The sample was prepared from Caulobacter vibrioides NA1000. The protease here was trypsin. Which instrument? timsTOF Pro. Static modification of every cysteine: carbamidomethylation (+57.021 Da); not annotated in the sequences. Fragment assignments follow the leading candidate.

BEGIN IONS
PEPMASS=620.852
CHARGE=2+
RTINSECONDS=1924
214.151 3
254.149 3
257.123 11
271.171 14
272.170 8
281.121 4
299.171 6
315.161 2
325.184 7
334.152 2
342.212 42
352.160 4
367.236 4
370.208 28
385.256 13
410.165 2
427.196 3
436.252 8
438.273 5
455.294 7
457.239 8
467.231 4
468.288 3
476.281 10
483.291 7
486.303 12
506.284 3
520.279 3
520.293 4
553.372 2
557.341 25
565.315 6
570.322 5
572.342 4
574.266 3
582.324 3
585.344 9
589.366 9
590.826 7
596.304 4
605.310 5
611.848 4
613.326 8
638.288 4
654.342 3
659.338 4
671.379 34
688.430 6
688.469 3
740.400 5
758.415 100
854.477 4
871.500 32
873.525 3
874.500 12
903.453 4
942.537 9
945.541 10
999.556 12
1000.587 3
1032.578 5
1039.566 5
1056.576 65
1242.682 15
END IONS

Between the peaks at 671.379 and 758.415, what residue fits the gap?
That is a gap of 87.036, so it matches serine (S) (residue mass 87.032).

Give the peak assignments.
a3 at 214.151 | y2 at 272.170 | b4 at 299.171 | a5 at 342.212 | b5 at 370.208 | y3 at 385.256 | y8++ at 436.252 | a6 at 455.294 | y4-H2O at 468.288 | b6 at 483.291 | y4 at 486.303 | y11-NH3++ at 520.279 | y5 at 557.341 | b7 at 570.322 | p-H2O++ at 611.848 | y6 at 671.379 | y7-H2O at 740.400 | y7 at 758.415 | y8-NH3 at 854.477 | y8 at 871.500 | y9 at 942.537 | y10 at 999.556 | y11 at 1056.576

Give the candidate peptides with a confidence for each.
ALGGAISNATLPR [high, 99%]

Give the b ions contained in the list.
b4, b5, b6 and b7.